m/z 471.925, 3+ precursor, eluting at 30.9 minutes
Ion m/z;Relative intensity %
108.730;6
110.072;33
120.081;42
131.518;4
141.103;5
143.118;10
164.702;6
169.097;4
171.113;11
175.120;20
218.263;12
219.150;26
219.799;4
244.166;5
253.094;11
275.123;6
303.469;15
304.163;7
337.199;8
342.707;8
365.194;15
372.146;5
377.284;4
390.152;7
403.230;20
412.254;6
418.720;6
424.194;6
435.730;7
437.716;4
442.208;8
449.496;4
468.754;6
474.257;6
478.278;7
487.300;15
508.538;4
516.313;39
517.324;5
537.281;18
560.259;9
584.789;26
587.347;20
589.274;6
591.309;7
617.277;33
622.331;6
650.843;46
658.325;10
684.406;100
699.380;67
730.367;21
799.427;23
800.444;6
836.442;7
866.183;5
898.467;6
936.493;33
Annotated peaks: 175.120: y1, 304.163: y2, 403.230: y3, 516.313: y4, 587.347: y5, 684.406: y6, 342.707: y6^2, 799.427: y7, 936.493: y8, 468.754: y8^2, 537.281: y9^2, 622.331: y11^2, 650.843: y12^2, 171.113: b2, 478.278: b5, 730.367: b7, 898.467: b9, 143.118: a2, 141.103: internal PA-28, 169.097: internal PA, 253.094: internal HD, 365.194: internal GGIH, 390.152: internal HHD, 110.072: immonium H
Leading candidate: LGGIHHDPALVER
Est. probability: 99%
PTMs: none; Molecular formula: C62H100N20O18; Intensity explained: 55%; Bonds covered: 11 of 12; Protein's organism: Drosophila melanogaster; Precursor neutral mass: 1412.753 Da

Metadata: Sample: Drosophila melanogaster. Conditions of this sample: material: cultured cells; medium: Schneider's Drosophila medium; time: 48 h. Digest: trypsin. Instrument: Q Exactive HF, HCD.